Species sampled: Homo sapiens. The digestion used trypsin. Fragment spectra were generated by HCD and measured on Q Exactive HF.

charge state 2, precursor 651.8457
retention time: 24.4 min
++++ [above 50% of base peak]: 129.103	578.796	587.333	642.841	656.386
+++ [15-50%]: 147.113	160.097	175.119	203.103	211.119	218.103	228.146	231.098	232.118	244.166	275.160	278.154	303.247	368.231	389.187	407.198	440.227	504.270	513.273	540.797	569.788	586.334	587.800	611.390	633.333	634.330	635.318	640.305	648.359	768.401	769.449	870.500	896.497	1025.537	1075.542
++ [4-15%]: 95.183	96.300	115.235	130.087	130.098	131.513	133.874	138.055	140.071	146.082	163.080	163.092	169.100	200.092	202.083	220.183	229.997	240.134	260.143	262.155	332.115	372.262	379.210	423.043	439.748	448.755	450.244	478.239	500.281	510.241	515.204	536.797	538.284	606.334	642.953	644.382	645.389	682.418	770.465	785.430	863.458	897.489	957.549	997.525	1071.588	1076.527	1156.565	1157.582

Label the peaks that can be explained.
{"y1 +K": 147.113, "y2 +M": 278.154, "y3 +E": 407.198, "y7": 863.458, "y9 +PD": 1075.542, "y9²⁺": 538.284, "b2 +AR": 228.146, "b4 +PD": 440.227, "b6 +AE": 640.305, "b7 +K": 768.401, "b8 +K": 896.497, "b8²⁺": 448.755, "b9 +E": 1025.537, "b9²⁺": 513.273, "b10 +M": 1156.565, "b10²⁺": 578.796, "y1-H2O": 129.103, "y1-NH3": 130.087, "y2-H2O": 260.143, "y3-H2O": 389.187, "b2-NH3": 211.119, "b8-H2O²⁺": 439.748, "b9-H2O²⁺": 504.270, "b10-H2O²⁺": 569.788, "parent-H2O²⁺": 642.841}

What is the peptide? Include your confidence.
ARPDAEKKEMK
Assignment confidence: 99%

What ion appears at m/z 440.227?
For m/z 440.227, the assignment is b4: the first 4 residues (ARPD), charge 1+.